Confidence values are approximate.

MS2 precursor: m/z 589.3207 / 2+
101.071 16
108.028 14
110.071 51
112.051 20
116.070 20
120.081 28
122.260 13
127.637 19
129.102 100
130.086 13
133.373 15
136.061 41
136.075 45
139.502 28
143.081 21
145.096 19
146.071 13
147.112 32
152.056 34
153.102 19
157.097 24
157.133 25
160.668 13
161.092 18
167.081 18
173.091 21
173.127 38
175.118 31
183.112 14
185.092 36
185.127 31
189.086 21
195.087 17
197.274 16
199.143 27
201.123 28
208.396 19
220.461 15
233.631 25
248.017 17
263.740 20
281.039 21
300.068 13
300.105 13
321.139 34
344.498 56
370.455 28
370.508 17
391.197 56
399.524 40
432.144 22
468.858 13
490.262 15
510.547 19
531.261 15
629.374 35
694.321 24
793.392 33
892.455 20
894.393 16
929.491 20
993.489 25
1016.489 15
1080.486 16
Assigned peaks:
- imm. Q, 101.071
- imm. Y, 136.075
- a2, 157.133
- y1, 175.118
- b2, 185.127
- y4, 531.261
- y5, 694.321
- y6, 793.392
- y7, 892.455
Peptide candidates:
1. LATVVYNQNR (90%)
PTMs: none
Chemical formula: C51H84N16O16
Monoisotopic mass: 1176.6251 Da
Precursor error: +1.5 ppm
Cleavages seen: 6 of 9
Protein match: Phenylalanine--tRNA ligase beta subunit (pheT, Q8XE32)
Termini: one end was not made by the enzyme
Order not fixed by the main ion series: L1-A2, N7-N9

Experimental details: Conditions of this sample: material: cell-free expression reaction (PURE system); time: 16 h at 37 °C; extract: tryptic digest. Digestion: trypsin. The experiment used Q Exactive as its mass spectrometer.